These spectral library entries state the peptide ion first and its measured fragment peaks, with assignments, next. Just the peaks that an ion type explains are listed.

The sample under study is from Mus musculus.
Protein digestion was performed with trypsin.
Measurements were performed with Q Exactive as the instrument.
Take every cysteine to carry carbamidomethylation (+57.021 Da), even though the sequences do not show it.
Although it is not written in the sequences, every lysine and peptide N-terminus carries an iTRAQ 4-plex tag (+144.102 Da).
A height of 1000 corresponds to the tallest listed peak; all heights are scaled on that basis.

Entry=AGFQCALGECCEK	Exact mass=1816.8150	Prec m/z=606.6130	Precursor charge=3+
(120.081, 68) <immonium F>; (133.043, 168) <immonium C(cam)>; (145.108, 306) <cleaved tag>; (188.151, 65) <a1+>; (216.147, 87) <b1+>; (274.187, 226) <y1-NH3+>
(291.215, 1000) <y1+>; (402.247, 63) <y2-H2O+>; (420.260, 74) <y2+>; (548.295, 224) <b4+>; (580.288, 172) <y3+>; (680.334, 70) <a5+>
(708.326, 157) <b5+>; (740.321, 157) <y4+>; (751.368, 55) <a6+>; (779.363, 185) <b6+>; (926.383, 198) <y6+>; (1039.467, 57) <y7+>
Confidence: 0.99

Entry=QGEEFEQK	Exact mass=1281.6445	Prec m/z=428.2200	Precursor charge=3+
(101.071, 30) <immonium Q>; (102.055, 126) <immonium E>; (120.081, 630) <immonium F>; (145.108, 207) <cleaved tag>; (245.173, 32) <a1+>; (273.168, 140) <b1+>
(291.215, 1000) <y1+>; (330.190, 40) <b2+>; (401.264, 92) <y2-H2O+>; (402.247, 365) <y2-NH3+>; (419.274, 115) <y2+>; (431.237, 112) <a3+>
(442.205, 31) <b3-NH3+>; (459.232, 327) <b3+>; (530.306, 163) <y3-H2O+>; (548.317, 55) <y3+>; (560.280, 118) <a4+>; (571.248, 28) <b4-NH3+>
(588.275, 411) <b4+>; (707.349, 46) <a5+>; (735.344, 49) <b5+>
Confidence: 0.99

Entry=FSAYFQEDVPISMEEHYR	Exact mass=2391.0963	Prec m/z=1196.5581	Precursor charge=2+
(110.071, 143) <immonium H>; (145.109, 253) <cleaved tag>; (175.119, 161) <y1+>; (264.181, 89) <a1+>; (292.178, 228) <b1+>; (298.177, 105) <internal PIS>
(301.129, 94) <internal HY>; (379.208, 360) <b2+>; (422.252, 252) <a3+>; (432.236, 252) <b3-H2O+>; (450.246, 1000) <b3+>; (458.214, 113) <y3-NH3+>
(475.240, 142) <y3+>; (585.315, 435) <a4+>; (604.284, 159) <y4+>; (613.309, 421) <b4+>; (760.384, 89) <b5+>; (951.401, 155) <y7+>
(1132.517, 87) <b8+>; (1144.509, 120) <y9-NH3+>; (1161.532, 285) <y9+>; (1260.606, 282) <y10+>; (1375.630, 151) <y11+>; (1632.746, 95) <y13+>
Confidence: 0.99

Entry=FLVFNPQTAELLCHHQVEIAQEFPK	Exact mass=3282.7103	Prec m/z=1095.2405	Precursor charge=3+
(110.071, 135) <immonium H>; (120.081, 70) <immonium F>; (145.108, 206) <cleaved tag>; (212.103, 38) <internal NP>; (226.118, 85) <internal PQ>; (258.109, 47) <internal QE>
(262.118, 47) <internal FN>; (264.182, 90) <a1+>; (266.124, 61) <internal HQ>; (275.125, 54) <internal HH>; (291.215, 350) <y1+>; (292.177, 365) <b1+>
(298.096, 38) <internal CH>; (309.156, 89) <internal PQT-H2O>; (327.167, 51) <internal PQT>; (365.191, 37) <internal HQV>; (377.267, 76) <a2+>; (388.267, 1000) <y2+>
(405.261, 462) <b2+>; (442.232, 34) <internal EIAQ>; (476.334, 170) <a3+>; (504.331, 465) <b3+>; (527.249, 58) <internal PQTAE>; (535.335, 167) <y3+>
(651.399, 104) <b4+>; (664.380, 49) <y4+>; (737.442, 32) <a5+>; (765.443, 179) <b5+>; (792.436, 63) <y5+>; (863.472, 90) <y6+>
(976.561, 36) <y7+>
Confidence: 0.99